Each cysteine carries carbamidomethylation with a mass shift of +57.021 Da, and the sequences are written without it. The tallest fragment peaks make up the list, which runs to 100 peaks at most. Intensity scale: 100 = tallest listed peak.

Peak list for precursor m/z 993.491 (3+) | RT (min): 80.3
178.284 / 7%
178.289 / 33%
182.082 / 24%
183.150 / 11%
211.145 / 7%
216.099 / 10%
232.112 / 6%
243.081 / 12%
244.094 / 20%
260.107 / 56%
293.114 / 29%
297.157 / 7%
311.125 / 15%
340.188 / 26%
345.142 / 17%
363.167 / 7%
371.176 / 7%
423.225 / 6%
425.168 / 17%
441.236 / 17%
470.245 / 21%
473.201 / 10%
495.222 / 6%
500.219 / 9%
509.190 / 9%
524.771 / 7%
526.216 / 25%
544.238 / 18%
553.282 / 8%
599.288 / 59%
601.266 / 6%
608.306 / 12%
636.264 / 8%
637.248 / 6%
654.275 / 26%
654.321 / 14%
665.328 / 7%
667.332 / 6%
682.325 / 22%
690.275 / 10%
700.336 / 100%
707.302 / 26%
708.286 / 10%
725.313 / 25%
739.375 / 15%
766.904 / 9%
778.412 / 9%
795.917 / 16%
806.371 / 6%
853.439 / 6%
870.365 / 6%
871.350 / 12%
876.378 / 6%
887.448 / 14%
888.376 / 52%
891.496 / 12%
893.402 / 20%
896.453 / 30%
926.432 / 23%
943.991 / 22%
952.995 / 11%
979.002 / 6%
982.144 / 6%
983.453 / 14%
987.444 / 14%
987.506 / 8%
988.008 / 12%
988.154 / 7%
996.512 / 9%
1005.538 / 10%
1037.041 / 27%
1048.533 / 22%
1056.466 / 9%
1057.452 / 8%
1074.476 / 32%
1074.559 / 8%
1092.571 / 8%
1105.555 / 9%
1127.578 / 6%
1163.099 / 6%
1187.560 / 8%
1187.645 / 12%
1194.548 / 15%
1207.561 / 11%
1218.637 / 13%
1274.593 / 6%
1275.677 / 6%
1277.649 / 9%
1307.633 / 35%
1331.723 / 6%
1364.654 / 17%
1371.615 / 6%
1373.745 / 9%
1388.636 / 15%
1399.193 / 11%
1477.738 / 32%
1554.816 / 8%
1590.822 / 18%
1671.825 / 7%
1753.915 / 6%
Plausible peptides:
1. VCPIETPEGPNIGLINSLSVYAQTNEY (prob. 0.99)
Mods: only the fixed ones
Molecular formula: C131H204N32O45S
Calculated monoisotopic mass: 2977.4379 Da
Bond coverage: 22 of 26
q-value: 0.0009
Protein: DNA-directed RNA polymerase subunit beta (rpoB, P0A8V4)
Residues: 558-584
Organism: Escherichia coli
Observed mass: 2977.451 Da
Termini: one end was not made by the enzyme
Order taken from the database: V1-C2, P3-I4, P7-E8, P10-N11
Ions assigned: 182.08 y1 | 183.15 internal PI-CO | 211.15 internal PI | 216.10 internal TN | 232.11 a2 | 244.09 internal NE | 260.11 b2 | 293.11 y2-H2O | 311.13 y2 | 340.19 internal PIE | 345.14 internal TNE | 363.17 internal YAQ | 371.18 internal CPI | 425.17 y3 | 441.24 internal PIET | 470.25 b4 | 473.20 internal QTNE | 495.22 internal PEGPN | 500.22 internal CPIE | 509.19 y4-NH3 | 526.22 y4 | 599.29 b5 | 608.31 internal PEGPNI | 636.26 y5-H2O | 637.25 y5-NH3 | 654.28 y5 | 667.33 internal PIETPE | 682.33 b6-H2O | 700.34 b6 | 707.30 y6-H2O | 708.29 y6-NH3 | 725.31 y6 | 870.37 y7-H2O | 871.35 y7-NH3 | 888.38 y7 | 926.43 b8 | 983.45 b9 | 987.44 y8 | 1056.47 y9-H2O | 1057.45 y9-NH3 | 1074.48 y9 | 1187.56 y10 | 1194.55 b11 | 1274.59 y11 | 1307.63 b12 | 1364.65 b13 | 1371.62 y12-NH3 | 1388.64 y12 | 1477.74 b14 | 1590.82 b15 | 1671.83 y15

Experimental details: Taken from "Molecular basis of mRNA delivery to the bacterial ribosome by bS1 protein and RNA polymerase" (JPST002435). Taxonomy: Escherichia coli. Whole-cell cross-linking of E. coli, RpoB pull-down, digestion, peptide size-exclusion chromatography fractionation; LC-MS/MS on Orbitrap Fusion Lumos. The sample: fraction: peptide SEC fraction 6. Protein cleavage by trypsin. Spectra from Orbitrap Fusion Lumos, fragmentation method HCD.